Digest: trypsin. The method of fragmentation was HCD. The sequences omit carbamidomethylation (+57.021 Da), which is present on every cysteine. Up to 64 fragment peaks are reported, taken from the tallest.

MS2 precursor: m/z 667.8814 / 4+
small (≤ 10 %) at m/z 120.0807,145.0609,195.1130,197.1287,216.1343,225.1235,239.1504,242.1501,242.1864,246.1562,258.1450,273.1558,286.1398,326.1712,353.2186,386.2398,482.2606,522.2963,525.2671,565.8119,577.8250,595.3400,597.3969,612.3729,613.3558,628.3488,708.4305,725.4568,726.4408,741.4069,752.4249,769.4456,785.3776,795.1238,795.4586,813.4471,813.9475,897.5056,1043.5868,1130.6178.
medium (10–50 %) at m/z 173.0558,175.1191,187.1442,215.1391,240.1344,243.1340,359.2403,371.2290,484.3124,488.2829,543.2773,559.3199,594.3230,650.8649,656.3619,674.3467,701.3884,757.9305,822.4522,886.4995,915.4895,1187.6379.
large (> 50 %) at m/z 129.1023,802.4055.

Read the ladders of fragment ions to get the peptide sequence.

The precursor sits at m/z 667.8814 with charge 4+, so the neutral mass is 2667.496 Da.

y ladder (C-terminus first), start = water + proton (19.018):
y1 175.1191: +156.1013 = R
y2 246.1562: +71.0371 = A
y3 359.2403: +113.0841 = L/I
y4 488.2829: +129.0426 = E
y5 559.3199: +71.0370 = A
y6 674.3467: +115.0268 = D
y7 802.4055: +128.0588 = Q
y8 915.4895: +113.0840 = L/I
y9 1043.5868: +128.0973 = K
y10 1130.6178: +87.0310 = S
y11 1187.6379: +57.0201 = G
From the last y ion to the intact peptide (MH+): 1480.87 = a gap that this step does not resolve

b series from the N-terminal end, starting value H+ (1.007):
b? 173.0558: +172.0485 = a mass that would fit D + G
b? 286.1398: +113.0840 = L/I
b? 543.2773: +257.1375 = a mass that would fit E + K, or R + T
b? 656.3619: +113.0846 = L/I
b? 769.4456: +113.0837 = L/I
b? 897.5056: +128.0600 = Q

From b 897.5056, y 1187.6379 and the neutral mass: 584.37 = a gap that this step does not resolve

Combined: [gap 172.0485]L[gap 257.1375]LLQ[gap 584.37]GSKLQDAELAR. These steps give only the mass of each gap. Each L may be isoleucine.

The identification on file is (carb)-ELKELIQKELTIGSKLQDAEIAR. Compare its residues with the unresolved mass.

(carb)-E weighs 172.048, for the gap of 172.0485.
KE weighs 257.138, for the gap of 257.1375.
KELTI weighs 584.353, for the gap of 584.37.
The peptide's calculated mass is 2667.481 Da.

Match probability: 99%
Fragment assignments:
| m/z | ion |
|---|---|
| 175.1191 | y1 |
| 246.1562 | y2 |
| 359.2403 | y3 |
| 488.2829 | y4 |
| 559.3199 | y5 |
| 674.3467 | y6 |
| 802.4055 | y7 |
| 915.4895 | y8 |
| 1043.5868 | y9 |
| 522.2963 | y9(2+) |
| 1130.6178 | y10 |
| 565.8119 | y10(2+) |
| 1187.6379 | y11 |
| 594.3230 | y11(2+) |
| 650.8649 | y12(2+) |
| 701.3884 | y13(2+) |
| 757.9305 | y14(2+) |
| 822.4522 | y15(2+) |
| 886.4995 | y16(2+) |
| 752.4249 | y20(3+) |
| 795.1238 | y21(3+) |
| 173.0558 | b1 |
| 286.1398 | b2 |
| 543.2773 | b4 |
| 656.3619 | b5 |
| 769.4456 | b6 |
| 897.5056 | b7 |
| 577.8250 | b9(2+) |
| 785.3776 | y7-NH3 |
| 525.2671 | b4-H2O |
| 145.0609 | a1 |
| 258.1450 | a2 |
| 386.2398 | a3 |
| 187.1442 | internal-LT-CO |
| 197.1287 | internal-LT-H2O |
| 215.1391 | internal-LT |
| 216.1343 | internal-SK |
| 225.1235 | internal-EL-H2O |
| 242.1501 | internal-IQ |
| 242.1864 | internal-LK |
| 243.1340 | internal-EL |
| 273.1558 | internal-GSK |
| 353.2186 | internal-LKE-H2O |
| 371.2290 | internal-LKE |
| 484.3124 | internal-LKEL |
| 795.4586 | y21(3+) isotope |